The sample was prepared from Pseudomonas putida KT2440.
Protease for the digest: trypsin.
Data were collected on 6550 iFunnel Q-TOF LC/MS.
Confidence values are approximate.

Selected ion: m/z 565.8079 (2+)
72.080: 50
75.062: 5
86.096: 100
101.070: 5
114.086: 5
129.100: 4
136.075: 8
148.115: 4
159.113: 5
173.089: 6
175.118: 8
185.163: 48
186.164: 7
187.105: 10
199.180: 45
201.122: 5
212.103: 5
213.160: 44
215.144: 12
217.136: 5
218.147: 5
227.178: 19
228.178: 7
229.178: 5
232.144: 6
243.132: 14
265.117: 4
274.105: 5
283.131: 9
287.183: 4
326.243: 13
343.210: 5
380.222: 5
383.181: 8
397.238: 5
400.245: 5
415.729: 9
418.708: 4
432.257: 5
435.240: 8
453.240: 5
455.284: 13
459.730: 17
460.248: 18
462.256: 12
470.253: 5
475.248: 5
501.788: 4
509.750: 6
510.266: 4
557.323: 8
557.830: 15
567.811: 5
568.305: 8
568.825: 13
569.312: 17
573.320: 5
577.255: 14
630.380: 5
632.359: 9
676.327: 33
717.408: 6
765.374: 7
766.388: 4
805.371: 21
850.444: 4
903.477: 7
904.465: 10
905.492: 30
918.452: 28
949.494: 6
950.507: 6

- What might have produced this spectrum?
  VLLEVSDEAR
P(correct): 0.90

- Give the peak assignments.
  y(1) +R (175.118); y(5) (577.255); y(6) +V (676.327); y(7) +E (805.371); y(8) +L (918.452); y(8) 2+ (459.730); b(2) +VL (213.160); b(3) +L (326.243); b(4) +E (455.284); a(2) (185.163); internal LE (243.132); Imm-V (72.080); Imm-L/I (86.096); a(2) 13C (186.164)

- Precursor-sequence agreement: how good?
  theoretical_mz=565.8062; error=+3.0 ppm.

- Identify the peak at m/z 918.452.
  m/z 918.452 is y(8): the last 8 residues (LEVSDEAR), charge 1+.